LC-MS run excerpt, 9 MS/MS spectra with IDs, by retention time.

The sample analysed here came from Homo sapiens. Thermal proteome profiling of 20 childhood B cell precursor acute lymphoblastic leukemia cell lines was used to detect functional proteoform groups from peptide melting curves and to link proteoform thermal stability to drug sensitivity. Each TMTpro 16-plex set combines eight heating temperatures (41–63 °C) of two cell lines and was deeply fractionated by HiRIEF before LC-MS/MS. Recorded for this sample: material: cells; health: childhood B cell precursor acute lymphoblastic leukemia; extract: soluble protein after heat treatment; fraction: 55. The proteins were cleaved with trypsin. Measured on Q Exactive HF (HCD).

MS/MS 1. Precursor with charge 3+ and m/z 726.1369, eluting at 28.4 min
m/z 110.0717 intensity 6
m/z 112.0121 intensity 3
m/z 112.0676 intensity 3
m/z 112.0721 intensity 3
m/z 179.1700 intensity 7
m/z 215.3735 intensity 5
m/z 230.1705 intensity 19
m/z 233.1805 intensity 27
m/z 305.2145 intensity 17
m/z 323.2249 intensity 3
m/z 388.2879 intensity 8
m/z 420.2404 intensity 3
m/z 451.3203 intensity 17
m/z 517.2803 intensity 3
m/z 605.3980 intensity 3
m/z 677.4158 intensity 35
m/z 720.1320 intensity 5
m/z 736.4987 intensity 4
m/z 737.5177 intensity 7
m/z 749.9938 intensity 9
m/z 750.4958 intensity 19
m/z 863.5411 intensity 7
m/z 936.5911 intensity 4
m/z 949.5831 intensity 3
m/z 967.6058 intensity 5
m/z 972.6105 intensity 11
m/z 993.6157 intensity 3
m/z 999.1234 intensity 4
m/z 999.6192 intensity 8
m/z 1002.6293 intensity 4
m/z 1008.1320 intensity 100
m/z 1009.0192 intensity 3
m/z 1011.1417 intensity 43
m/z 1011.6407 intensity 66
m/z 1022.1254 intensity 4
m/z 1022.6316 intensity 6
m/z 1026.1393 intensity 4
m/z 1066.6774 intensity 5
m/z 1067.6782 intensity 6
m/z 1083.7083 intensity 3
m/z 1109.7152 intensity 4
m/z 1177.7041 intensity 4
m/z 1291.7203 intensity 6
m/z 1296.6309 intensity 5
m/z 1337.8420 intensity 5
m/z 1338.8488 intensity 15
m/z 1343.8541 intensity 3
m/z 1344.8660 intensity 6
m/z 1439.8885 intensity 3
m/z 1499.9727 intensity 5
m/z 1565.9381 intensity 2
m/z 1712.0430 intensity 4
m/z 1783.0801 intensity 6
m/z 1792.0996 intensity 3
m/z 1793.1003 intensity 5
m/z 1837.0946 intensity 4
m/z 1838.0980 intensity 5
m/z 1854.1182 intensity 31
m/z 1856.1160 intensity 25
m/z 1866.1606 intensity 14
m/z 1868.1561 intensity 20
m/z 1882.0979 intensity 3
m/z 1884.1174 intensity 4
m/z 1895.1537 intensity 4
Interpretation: [+304.2071]-K[+304.2071]TEVK[+304.2071]PEK[+304.2071] with an M+1 precursor, very likely
Formula: C74[13C]28H175N15[15N]8O26; Taxon: Homo sapiens
Assignments:
677.4158	y3
750.4958	b5 2+ isotope
305.2145	whole tag
451.3203	y1
1338.8488	y6 isotope
749.9938	b5 2+
737.5177	b1
1067.6782	b4 isotope
967.6058	b3
1337.8420	y6
1066.6774	b4
720.1320	precursor-NH3 3+
1109.7152	y4

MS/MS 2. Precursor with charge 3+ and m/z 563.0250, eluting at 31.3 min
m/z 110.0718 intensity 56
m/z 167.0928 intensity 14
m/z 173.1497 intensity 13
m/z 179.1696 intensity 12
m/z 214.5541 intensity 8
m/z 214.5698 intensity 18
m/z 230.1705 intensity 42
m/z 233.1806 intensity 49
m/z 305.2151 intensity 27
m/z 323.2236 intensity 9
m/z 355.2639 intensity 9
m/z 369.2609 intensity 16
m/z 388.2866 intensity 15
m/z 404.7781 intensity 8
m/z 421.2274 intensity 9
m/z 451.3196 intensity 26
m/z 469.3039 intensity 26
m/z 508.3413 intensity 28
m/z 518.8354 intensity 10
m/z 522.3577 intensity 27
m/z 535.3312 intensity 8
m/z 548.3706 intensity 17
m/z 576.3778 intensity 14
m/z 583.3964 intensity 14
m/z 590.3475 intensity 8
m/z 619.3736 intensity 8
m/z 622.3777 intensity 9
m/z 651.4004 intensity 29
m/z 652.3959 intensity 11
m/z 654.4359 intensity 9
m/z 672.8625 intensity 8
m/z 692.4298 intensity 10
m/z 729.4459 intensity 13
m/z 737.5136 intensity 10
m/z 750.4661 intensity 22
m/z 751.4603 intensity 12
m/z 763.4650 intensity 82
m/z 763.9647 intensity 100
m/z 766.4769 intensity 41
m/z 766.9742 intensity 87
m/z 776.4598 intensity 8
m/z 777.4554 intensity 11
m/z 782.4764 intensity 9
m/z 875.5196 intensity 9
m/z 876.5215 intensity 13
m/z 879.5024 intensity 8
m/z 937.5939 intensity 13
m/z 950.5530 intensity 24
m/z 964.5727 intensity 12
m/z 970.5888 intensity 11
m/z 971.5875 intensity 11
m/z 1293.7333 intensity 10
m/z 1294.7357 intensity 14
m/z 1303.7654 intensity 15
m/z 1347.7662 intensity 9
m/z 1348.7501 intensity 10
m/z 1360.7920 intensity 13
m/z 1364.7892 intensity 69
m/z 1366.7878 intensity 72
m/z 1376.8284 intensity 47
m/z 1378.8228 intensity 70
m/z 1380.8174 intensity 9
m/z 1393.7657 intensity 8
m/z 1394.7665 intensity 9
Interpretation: [+304.2071]-K[+304.2071]AEVE[+14.0157]GK[+304.2071], very likely
Formula: C57[13C]21H134N12[15N]6O21; Error: +2.0 ppm; Taxon: Homo sapiens
Assignments:
651.4004	y3
508.3413	y2
305.2151	whole tag
451.3196	y1
469.3039	b3 2+
950.5530	y6
750.4661	y4
369.2609	b1 2+
937.5939	b3
737.5136	b1
518.8354	b4 2+
879.5024	y5
404.7781	b2 2+

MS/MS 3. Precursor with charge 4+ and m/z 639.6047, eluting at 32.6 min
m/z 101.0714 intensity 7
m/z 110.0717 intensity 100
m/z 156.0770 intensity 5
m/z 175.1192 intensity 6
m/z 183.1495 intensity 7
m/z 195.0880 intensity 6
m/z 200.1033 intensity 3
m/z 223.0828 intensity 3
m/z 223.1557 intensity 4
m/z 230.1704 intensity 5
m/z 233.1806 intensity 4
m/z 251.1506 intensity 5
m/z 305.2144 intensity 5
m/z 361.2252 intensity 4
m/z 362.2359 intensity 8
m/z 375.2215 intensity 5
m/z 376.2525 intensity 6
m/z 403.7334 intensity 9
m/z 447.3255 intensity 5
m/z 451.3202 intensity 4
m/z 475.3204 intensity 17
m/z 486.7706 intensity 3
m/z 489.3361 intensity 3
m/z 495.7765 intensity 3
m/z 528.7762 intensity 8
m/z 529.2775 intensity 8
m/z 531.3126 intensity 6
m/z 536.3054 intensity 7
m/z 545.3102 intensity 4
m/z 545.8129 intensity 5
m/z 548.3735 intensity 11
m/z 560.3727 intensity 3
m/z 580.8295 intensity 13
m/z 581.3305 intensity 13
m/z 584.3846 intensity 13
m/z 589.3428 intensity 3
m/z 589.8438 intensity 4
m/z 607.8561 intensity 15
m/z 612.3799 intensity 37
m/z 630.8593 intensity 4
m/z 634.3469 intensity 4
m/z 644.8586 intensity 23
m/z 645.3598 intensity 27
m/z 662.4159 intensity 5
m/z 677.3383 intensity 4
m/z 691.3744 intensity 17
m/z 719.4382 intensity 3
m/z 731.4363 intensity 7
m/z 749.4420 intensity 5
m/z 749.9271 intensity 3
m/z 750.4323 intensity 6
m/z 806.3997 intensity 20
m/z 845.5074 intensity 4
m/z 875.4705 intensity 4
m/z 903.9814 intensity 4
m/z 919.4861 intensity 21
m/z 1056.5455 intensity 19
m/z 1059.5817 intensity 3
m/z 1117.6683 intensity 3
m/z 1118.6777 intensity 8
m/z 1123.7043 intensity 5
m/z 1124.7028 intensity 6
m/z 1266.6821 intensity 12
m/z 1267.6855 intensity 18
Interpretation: [+304.2071]-GIHHGPSVAQPIHLDSTQLSR with an M+1 precursor, near certain
Formula: C105[13C]7H181N33[15N]2O33; Taxon: Homo sapiens
Assignments:
110.0717	immonium H
612.3799	b3
645.3598	b10 2+ isotope
644.8586	b10 2+
919.4861	y8
806.3997	y7
1056.5455	y9
1267.6855	y11 isotope
475.3204	b2
691.3744	y6
581.3305	b9 2+ isotope
580.8295	b9 2+
584.3846	a3
1266.6821	y11
403.7334	b5 2+
529.2775	y9 2+ isotope
362.2359	b1
528.7762	y9 2+
101.0714	immonium Q
536.3054	b8-H2O 2+
750.4323	b12 2+ isotope
175.1192	y1
195.0880	internal HG
447.3255	a2
251.1506	internal IH
305.2144	whole tag
545.8129	b8 2+ isotope
749.4420	b4
375.2215	b4 2+
545.3102	b8 2+
223.1557	internal IH-CO
200.1033	internal AQ
486.7706	b7-H2O 2+
495.7765	b7 2+
749.9271	b12 2+

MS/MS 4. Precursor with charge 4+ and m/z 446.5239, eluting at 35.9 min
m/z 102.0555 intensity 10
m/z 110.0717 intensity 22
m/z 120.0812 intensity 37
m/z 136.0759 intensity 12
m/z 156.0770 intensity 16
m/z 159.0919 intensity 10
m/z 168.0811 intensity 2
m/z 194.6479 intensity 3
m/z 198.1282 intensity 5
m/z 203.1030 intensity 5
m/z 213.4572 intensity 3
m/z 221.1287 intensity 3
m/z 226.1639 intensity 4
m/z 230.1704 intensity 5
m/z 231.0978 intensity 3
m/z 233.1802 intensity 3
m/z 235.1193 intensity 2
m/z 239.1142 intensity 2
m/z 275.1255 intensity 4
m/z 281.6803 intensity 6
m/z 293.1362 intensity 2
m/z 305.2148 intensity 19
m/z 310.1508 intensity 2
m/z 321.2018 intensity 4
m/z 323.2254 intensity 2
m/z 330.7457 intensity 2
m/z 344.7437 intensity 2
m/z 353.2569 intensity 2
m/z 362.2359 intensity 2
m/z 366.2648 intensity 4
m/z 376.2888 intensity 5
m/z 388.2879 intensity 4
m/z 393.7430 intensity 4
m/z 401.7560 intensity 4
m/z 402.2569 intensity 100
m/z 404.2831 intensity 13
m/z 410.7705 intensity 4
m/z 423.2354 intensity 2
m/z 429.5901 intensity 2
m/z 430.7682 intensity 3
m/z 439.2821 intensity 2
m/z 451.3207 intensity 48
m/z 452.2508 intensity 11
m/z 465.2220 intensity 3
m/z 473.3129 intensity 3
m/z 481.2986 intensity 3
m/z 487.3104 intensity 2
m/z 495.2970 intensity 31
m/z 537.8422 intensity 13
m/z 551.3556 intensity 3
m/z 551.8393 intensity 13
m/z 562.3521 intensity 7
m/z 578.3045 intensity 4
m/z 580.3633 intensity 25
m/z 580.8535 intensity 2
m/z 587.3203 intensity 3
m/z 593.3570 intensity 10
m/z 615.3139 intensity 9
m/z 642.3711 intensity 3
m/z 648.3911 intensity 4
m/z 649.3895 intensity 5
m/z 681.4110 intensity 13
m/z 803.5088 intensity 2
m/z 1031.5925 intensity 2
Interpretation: RK[+304.2071]VDWLTEK[+304.2071], near certain
Formula: C69[13C]14H137N17[15N]4O21; Error: +0.9 ppm
Assignments:
402.2569	b4 2+
451.3207	y1
495.2970	b5 2+
580.3633	y2
305.2148	whole tag
681.4110	y3
551.8393	b6 2+
102.0555	immonium E
159.0919	immonium W
593.3570	b7-H2O 2+
562.3521	y2-H2O
281.6803	y2-H2O 2+
203.1030	internal TE-CO
226.1639	y1 2+
393.7430	b4-NH3 2+
231.0978	internal TE
803.5088	b4
344.7437	b3 2+

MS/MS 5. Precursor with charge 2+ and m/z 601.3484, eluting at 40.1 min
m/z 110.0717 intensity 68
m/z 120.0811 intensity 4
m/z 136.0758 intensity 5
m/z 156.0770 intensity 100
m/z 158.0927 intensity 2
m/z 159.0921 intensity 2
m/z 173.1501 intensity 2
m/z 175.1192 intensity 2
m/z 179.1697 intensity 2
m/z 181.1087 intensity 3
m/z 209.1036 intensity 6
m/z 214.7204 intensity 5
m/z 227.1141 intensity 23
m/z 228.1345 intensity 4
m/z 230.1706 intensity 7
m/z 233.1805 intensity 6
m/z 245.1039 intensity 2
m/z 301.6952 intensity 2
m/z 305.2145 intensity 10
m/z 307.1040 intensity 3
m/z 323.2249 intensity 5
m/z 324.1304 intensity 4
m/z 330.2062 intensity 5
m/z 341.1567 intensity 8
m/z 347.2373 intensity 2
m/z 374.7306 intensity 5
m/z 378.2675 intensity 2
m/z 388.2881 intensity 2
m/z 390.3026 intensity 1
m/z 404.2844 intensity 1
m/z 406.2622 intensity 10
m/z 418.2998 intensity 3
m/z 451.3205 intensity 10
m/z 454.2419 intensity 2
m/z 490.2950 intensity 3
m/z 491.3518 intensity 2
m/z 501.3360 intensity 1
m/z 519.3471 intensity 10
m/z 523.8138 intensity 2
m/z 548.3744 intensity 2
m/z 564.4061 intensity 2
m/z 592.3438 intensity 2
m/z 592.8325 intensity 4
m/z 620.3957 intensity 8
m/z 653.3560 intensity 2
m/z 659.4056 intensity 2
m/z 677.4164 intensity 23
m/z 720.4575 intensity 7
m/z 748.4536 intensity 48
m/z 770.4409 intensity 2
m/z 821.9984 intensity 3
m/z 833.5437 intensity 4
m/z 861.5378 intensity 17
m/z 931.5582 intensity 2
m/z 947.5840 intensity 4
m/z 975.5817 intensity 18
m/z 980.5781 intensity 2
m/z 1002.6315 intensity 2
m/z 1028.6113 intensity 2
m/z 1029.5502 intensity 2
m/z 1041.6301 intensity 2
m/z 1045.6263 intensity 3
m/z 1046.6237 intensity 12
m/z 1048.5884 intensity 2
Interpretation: [+304.2071]-TLTGALNAH, near certain
Formula: C46[13C]7H89N13[15N]2O16; Error: +2.9 ppm; Taxon: Homo sapiens
Assignments:
156.0770	y1
110.0717	immonium H
748.4536	b5
227.1141	y2
677.4164	b4
975.5817	b7
861.5378	b6
1046.6237	b8
519.3471	b2
305.2145	whole tag
406.2622	b1
341.1567	y3
620.3957	b3
720.4575	a5
209.1036	y2-H2O
228.1345	internal LN
947.5840	a7
324.1304	y3-NH3
833.5437	a6
592.8325	precursor-NH3 2+
454.2419	y4
659.4056	b4-H2O
592.3438	precursor-H2O 2+
491.3518	a2
1028.6113	b8-H2O
378.2675	a1
501.3360	b2-H2O

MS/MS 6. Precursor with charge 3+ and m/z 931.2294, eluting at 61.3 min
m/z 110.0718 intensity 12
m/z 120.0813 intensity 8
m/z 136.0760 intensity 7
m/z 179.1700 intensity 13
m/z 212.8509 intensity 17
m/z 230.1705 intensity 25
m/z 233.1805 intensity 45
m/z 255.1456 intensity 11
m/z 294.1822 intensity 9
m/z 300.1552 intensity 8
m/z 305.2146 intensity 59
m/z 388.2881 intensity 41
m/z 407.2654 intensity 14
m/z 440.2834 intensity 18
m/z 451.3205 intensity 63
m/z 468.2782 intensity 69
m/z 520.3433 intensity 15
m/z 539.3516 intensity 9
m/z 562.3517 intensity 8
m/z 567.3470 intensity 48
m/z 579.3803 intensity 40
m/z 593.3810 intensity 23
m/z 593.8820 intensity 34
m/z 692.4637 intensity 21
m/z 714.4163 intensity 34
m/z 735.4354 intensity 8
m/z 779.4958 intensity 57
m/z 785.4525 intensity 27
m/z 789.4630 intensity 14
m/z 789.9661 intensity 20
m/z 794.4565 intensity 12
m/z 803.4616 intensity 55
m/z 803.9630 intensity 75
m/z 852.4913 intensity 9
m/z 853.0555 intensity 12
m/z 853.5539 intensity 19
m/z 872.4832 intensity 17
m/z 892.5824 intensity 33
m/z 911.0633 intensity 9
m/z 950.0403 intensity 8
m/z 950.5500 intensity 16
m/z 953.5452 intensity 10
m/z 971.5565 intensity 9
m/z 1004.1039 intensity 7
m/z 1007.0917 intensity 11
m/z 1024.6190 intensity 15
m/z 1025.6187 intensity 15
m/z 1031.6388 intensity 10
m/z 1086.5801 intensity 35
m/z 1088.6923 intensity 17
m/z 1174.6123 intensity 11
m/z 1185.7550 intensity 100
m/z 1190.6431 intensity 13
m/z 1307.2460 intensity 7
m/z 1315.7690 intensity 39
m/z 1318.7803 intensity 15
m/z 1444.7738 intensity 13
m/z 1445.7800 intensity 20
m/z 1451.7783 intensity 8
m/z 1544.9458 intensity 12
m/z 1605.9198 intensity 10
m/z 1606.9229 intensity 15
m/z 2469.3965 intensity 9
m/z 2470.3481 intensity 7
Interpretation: [+304.2071]-YVFASVDSK[+304.2071]PPVISLQK[+304.2071] with an M+1 precursor, near certain
Formula: C112[13C]21H215N23[15N]6O34; Taxon: Homo sapiens
Assignments:
1185.7550	y8
803.9630	b9 2+ isotope
468.2782	b1
451.3205	y1
305.2146	whole tag
779.4958	y4
803.4616	b9 2+
567.3470	b2
579.3803	y2
1086.5801	b7
714.4163	b3
593.8820	y8 2+ isotope
892.5824	y5
785.4525	b4
593.3810	y8 2+
692.4637	y3
853.5539	y10 2+ isotope
440.2834	a1
872.4832	b5
1088.6923	y7
950.5500	b12 2+ isotope
1606.9229	b9 isotope
520.3433	internal SK[+304.2071]
407.2654	internal PPVI
853.0555	y10 2+
794.4565	b9-H2O 2+
953.5452	b6-H2O
1605.9198	b9
294.1822	internal PPV
971.5565	b6
539.3516	a2
120.0813	immonium F
950.0403	b12 2+
562.3517	y2-NH3
136.0760	immonium Y

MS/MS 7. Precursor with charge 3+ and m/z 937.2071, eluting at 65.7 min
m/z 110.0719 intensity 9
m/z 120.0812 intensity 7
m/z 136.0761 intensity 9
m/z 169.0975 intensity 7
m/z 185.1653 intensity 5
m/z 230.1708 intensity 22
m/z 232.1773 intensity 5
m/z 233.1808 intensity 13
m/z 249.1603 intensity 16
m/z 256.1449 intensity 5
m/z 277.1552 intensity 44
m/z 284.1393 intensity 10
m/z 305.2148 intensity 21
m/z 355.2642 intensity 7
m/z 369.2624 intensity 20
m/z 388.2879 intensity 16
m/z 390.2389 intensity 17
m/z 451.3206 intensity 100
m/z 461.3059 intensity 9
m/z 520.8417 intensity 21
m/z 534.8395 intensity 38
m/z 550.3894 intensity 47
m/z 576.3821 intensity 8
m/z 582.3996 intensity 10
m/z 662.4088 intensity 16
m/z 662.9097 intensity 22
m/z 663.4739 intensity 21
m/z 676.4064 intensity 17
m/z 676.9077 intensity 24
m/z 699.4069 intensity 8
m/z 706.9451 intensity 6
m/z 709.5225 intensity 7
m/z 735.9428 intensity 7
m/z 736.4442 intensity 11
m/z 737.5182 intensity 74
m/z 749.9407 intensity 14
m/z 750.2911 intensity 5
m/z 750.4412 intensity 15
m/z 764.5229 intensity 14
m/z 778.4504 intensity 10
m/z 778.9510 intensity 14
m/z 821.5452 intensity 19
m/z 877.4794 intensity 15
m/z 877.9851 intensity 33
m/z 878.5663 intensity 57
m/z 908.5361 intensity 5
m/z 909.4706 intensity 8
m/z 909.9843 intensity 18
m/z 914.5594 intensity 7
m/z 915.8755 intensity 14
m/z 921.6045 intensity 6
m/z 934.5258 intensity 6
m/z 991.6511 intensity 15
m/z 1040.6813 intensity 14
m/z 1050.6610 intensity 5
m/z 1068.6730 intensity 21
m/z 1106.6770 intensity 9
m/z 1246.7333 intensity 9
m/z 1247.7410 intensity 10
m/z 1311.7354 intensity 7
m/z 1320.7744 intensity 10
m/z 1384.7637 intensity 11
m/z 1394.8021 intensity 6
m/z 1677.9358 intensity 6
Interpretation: [+304.2071]-K[+304.2071]PSFPWFGM[+15.9949]DIGGTLVK[+304.2071] with an M+1 precursor, near certain
Formula: C114[13C]21H209N23[15N]6O32S; Taxon: Homo sapiens
Assignments:
451.3206	y1
737.5182	b1
878.5663	y6
550.3894	y2
534.8395	b4 2+
676.9077	b6 2+ isotope
305.2148	whole tag
663.4739	y3
1068.6730	b4
369.2624	b1 2+
821.5452	y5
676.4064	b6 2+
991.6511	y7
750.4412	b7 2+ isotope
764.5229	y4
778.9510	b8 2+ isotope
1040.6813	a4
749.9407	b7 2+
1247.7410	y10-CH4SO isotope
778.4504	b8 2+
284.1393	internal PW
1106.6770	y8
1246.7333	y10-CH4SO
461.3059	b3 2+
709.5225	a1
120.0812	immonium F
921.6045	b3
256.1449	internal PW-CO
750.2911	internal PWFGM[+15.9949]D
1050.6610	b4-H2O

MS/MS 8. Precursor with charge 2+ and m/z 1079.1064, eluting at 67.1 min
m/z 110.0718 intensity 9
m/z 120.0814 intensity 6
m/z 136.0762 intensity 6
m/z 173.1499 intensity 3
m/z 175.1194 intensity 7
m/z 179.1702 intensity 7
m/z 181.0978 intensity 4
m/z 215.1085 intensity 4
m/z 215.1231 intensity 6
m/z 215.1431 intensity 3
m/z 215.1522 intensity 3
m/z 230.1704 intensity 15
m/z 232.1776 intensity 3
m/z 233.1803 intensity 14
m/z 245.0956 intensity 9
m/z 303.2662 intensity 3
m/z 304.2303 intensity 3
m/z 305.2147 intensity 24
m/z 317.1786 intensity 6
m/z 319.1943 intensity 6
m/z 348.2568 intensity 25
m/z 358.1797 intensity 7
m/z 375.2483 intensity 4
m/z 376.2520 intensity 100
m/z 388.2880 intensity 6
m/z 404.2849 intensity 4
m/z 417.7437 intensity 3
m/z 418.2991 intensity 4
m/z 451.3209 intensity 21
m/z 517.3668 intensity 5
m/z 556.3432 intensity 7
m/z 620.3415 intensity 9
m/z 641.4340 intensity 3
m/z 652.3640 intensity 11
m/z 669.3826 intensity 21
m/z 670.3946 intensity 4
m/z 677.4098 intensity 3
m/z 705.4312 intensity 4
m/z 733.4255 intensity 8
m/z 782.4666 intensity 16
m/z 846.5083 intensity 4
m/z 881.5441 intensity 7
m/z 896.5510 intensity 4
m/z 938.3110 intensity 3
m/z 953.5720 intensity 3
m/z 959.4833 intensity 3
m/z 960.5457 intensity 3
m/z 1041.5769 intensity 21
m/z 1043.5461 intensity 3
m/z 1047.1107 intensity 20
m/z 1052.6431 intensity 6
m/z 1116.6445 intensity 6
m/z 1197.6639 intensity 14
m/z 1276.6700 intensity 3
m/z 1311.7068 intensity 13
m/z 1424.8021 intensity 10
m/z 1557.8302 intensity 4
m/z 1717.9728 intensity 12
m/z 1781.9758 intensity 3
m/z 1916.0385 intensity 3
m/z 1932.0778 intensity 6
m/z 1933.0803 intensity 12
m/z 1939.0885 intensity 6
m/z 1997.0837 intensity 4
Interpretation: [+304.2071]-APM[+15.9949]ILNGVC[+57.0215]VIW[+31.9898]K[+304.2071], very likely
Formula: C85[13C]14H163N19[15N]4O25S2; Error: -0.0 ppm; Taxon: Homo sapiens
Assignments:
376.2520	b1
348.2568	a1
305.2147	whole tag
1041.5769	y5
451.3209	y1
1047.1107	precursor-CH4SO 2+
782.4666	y3
1197.6639	y7
1311.7068	y8
1717.9728	y12-CH4SO
652.3640	y2-NH3
1424.8021	y9
245.0956	internal PM[+15.9949]
620.3415	b3
733.4255	b4
358.1797	internal PM[+15.9949]I
556.3432	b3-CH4SO
881.5441	y4
1052.6431	b8-CH4SO
1116.6445	b8
705.4312	a4
896.5510	b6-CH4SO
846.5083	b5
1276.6700	b9
953.5720	b7-CH4SO
960.5457	b6
1781.9758	y12

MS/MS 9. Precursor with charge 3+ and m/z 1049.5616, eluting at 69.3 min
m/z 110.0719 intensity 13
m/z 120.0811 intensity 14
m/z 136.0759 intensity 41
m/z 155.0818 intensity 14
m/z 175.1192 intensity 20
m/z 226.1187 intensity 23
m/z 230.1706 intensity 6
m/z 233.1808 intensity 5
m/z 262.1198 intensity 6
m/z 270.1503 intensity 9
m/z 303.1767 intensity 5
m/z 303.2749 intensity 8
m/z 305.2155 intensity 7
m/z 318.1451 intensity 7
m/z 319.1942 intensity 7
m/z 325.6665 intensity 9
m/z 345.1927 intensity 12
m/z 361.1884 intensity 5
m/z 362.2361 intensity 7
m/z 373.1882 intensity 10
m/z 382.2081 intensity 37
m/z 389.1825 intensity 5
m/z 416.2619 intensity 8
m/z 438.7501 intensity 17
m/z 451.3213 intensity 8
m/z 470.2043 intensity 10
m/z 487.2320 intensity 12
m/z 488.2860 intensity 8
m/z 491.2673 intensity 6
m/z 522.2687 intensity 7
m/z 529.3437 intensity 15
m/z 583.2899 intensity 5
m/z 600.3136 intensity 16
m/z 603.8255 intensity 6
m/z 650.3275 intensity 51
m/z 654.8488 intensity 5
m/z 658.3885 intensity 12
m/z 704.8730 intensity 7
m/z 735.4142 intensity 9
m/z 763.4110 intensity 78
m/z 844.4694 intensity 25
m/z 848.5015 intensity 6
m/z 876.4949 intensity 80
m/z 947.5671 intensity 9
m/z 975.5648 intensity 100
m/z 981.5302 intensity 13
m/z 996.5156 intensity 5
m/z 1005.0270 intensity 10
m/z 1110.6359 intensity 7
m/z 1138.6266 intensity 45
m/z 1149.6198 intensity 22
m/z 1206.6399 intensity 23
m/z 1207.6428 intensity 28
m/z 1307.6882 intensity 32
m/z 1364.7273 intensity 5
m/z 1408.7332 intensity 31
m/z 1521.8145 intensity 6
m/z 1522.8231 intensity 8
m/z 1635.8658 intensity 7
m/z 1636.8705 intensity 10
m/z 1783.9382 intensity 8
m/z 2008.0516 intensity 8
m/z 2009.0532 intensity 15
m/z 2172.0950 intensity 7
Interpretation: [+304.2071]-GC[+57.0215]QLLVYPGAFNLTTGPAHWELLQR with an M+1 precursor, very likely
Formula: C138[13C]7H222N36[15N]2O38S; Taxon: Homo sapiens
Assignments:
975.5648	b6
876.4949	b5
763.4110	b4
650.3275	b3
1138.6266	b7
136.0759	immonium Y
1307.6882	y11
1408.7332	y12
1207.6428	y10 isotope
844.4694	y6
1206.6399	y10
226.1187	internal PGA
1149.6198	y9
175.1192	y1
600.3136	internal PGAFNL
2009.0532	y18 isotope
529.3437	y4
155.0818	internal PG
120.0811	immonium F
981.5302	y7
110.0719	immonium H
658.3885	y5
487.2320	internal PGAFN
1636.8705	y14 isotope
373.1882	internal PGAF
735.4142	a4
947.5671	a6
416.2619	y3
2008.0516	y18
1522.8231	y13 isotope
318.1451	internal YPG
305.2155	whole tag
522.2687	b2
1635.8658	y14
362.2361	b1
704.8730	y12 2+
1110.6359	a7
1521.8145	y13
848.5015	a5
491.2673	y7 2+
603.8255	y10 2+
262.1198	internal FN
303.1767	y2
389.1825	internal YPGA